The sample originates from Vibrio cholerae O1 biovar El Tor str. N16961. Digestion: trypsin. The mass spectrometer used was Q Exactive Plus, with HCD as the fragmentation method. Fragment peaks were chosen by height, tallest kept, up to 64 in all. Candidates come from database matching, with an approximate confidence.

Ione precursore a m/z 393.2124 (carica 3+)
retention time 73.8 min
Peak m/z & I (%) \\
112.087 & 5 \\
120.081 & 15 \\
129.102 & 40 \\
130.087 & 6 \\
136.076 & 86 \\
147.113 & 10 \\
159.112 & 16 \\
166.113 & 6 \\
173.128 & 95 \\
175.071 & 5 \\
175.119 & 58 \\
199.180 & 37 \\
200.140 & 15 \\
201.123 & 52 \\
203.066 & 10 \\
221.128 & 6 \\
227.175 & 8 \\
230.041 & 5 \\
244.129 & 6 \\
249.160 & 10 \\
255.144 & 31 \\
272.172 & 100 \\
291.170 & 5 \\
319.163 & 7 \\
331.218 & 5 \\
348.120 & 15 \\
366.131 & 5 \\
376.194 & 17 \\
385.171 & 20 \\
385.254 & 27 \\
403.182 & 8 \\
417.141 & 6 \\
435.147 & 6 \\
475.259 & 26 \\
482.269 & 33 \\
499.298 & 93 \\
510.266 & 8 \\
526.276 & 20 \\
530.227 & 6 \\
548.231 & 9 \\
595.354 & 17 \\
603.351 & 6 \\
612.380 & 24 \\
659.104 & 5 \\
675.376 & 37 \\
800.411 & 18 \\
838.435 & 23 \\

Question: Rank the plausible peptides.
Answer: SIDSYLNIPR
Conf.: 99%

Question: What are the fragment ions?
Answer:
272.172 → y2
173.128 → a2
499.298 → y4
136.076 → immonium Y
175.119 → y1
201.123 → b2
482.269 → y4-NH3
255.144 → y2-NH3
385.254 → y3
612.380 → y5
385.171 → b4-H2O
595.354 → y5-NH3
348.120 → DSY-H2O internal
203.066 → DS internal
548.231 → b5-H2O
403.182 → b4
175.071 → DS-CO internal
112.087 → immonium R-NH3
366.131 → DSY internal